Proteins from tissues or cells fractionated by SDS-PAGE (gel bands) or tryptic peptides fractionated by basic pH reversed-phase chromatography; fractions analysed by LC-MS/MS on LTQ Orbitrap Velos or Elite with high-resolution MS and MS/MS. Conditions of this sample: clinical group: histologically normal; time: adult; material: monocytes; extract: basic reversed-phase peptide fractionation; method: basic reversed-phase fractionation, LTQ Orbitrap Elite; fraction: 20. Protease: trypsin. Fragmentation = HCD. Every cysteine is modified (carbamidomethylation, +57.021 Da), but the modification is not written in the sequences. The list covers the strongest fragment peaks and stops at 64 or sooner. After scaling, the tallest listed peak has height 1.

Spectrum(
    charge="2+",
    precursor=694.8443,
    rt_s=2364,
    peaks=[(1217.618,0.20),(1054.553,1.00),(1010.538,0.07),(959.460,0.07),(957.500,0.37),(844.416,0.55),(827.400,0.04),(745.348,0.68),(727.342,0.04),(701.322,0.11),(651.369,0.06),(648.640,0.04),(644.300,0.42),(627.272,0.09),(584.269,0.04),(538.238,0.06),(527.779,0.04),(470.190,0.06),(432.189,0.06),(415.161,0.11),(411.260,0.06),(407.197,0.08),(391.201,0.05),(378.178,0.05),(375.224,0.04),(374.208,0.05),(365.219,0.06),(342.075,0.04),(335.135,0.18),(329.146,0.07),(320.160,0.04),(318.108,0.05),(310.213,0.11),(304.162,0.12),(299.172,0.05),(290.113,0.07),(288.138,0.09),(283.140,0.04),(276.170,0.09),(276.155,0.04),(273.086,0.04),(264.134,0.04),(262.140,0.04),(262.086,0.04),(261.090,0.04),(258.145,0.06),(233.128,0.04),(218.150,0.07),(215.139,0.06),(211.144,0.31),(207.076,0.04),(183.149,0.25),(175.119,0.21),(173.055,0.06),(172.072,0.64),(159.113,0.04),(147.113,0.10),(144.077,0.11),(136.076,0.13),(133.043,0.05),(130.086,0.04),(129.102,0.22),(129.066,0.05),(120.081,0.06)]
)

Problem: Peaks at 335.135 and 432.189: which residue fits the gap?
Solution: Observed 97.054, residue mass 97.053, matched to proline (P).

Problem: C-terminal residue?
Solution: That is arginine (R).

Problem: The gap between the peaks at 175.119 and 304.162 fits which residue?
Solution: The peaks are 129.043 apart, matching glutamate (E) with residue mass 129.043.

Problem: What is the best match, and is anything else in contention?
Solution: [Carbamyl]-QYPLVTPNEER, probability 99%

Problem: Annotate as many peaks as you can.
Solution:
| m/z | ion |
|---|---|
| 1054.55 | y9 |
| 745.35 | y6 |
| 172.07 | b1 |
| 844.42 | y7 |
| 644.30 | y5 |
| 957.50 | y8 |
| 211.14 | int. PL |
| 183.15 | int. PL-CO |
| 175.12 | y1 |
| 1217.62 | y10 |
| 335.14 | b2 |
| 136.08 | imm(Y) |
| 304.16 | y2 |
| 310.21 | int. PLV |
| 144.08 | a1 |
| 415.16 | b3-NH3 |
| 627.27 | y5-NH3 |
| 432.19 | b3 |
| 411.26 | int. PLVT |
| 470.19 | int. PNEE |
| 374.21 | int. YPL |
| 318.11 | b2-NH3 |
| 527.78 | y9++ |
| 727.34 | y6-H2O |

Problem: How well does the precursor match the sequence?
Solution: m/z calculated: 694.8439. Resulting error: +0.6 ppm.

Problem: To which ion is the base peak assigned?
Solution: m/z 1054.553 is assigned as y9, that is, the last 9 residues (PLVTPNEER), charge 1+.

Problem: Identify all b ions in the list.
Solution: b1, b2 and b3.

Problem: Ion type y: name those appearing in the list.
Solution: y1, y2, y5, y6, y7, y8, y9 and y10.